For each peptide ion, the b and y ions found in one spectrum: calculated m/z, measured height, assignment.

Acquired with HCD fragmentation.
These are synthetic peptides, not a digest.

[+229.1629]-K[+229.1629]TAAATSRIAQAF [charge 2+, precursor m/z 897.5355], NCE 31
166.086 (6) "y1"
587.428 (68) "b1"
623.388 (44) "b8++"
679.930 (21) "b9++"
688.476 (25) "b2"
715.448 (57) "b10++"
759.513 (19) "b3"
779.477 (100) "b11++"
792.436 (12) "y7"
814.996 (95) "b12++"
830.550 (23) "b4"
893.484 (9) "y8"
901.587 (15) "b5"
964.521 (15) "y9"
1002.635 (9) "b6"
1035.558 (22) "y10"
1089.667 (8) "b7"
1106.595 (26) "y11"
1207.643 (62) "y12"

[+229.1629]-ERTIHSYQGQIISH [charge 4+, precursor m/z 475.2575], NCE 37
156.077 (100) "y1"
235.142 (2) "y4++"
243.109 (89) "y2"
258.161 (3) "b2++"
289.506 (12) "b5+++"
299.171 (8) "y5++"
308.684 (7) "b3++"
318.517 (13) "b6+++"
356.193 (33) "y3"
359.213 (2) "b1"
365.226 (10) "b4++"
372.871 (4) "b7+++"
415.558 (4) "b8+++"
433.756 (72) "b5++"
434.565 (8) "b9+++"
469.277 (25) "y4"
477.272 (91) "b6++"
515.314 (1) "b2"
558.804 (40) "b7++"
597.336 (1) "y5"
616.362 (2) "b3"
622.833 (19) "b8++"
651.344 (25) "b9++"
654.357 (7) "y6"
715.373 (11) "b10++"
729.446 (4) "b4"
782.416 (1) "y7"
866.505 (3) "b5"
953.537 (2) "b6"

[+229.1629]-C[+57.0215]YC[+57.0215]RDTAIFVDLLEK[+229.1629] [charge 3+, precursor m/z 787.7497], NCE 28
309.705 (1) "y3++"
376.276 (42) "y1"
390.201 (4) "b1"
435.202 (3) "b4++"
492.715 (18) "b5++"
505.318 (40) "y2"
543.239 (5) "b6++"
553.264 (3) "b2"
578.758 (18) "b7++"
618.402 (33) "y3"
635.299 (28) "b8++"
689.413 (1) "y10++"
708.834 (35) "b9++"
713.295 (2) "b3"
731.486 (34) "y4"
758.368 (17) "b10++"
815.881 (100) "b11++"
846.513 (31) "y5"
872.423 (19) "b12++"
928.965 (13) "b13++"
945.582 (14) "y6"
984.423 (2) "b5"
986.524 (3) "y14++"
993.487 (10) "b14++"
1092.650 (14) "y7"
1156.508 (3) "b7"
1205.734 (3) "y8"
1269.592 (6) "b8"
1276.771 (2) "y9"
1377.819 (5) "y10"
1630.755 (6) "b11"
1743.840 (1) "b12"

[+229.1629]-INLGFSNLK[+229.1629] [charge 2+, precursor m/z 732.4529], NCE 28
343.254 (100) "b1"
376.276 (47) "y1"
457.297 (45) "b2"
489.360 (16) "y2"
561.329 (3) "y8++"
570.381 (52) "b3"
603.403 (11) "y3"
627.403 (20) "b4"
690.435 (24) "y4"
774.471 (19) "b5"
837.503 (13) "y5"
861.503 (5) "b6"
894.525 (36) "y6"
975.546 (6) "b7"
1007.609 (13) "y7"
1088.630 (11) "b8"
1121.652 (43) "y8"

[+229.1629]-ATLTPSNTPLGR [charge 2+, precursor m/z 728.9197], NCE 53
175.119 (49) "y1"
232.140 (14) "y2"
301.207 (86) "b1"
345.224 (3) "y3"
402.255 (100) "b2"
442.277 (26) "y4"
515.339 (54) "b3"
543.325 (4) "y5"
616.387 (39) "b4"
657.368 (3) "y6"
800.472 (4) "b6"
841.453 (5) "y8"
914.514 (2) "b7"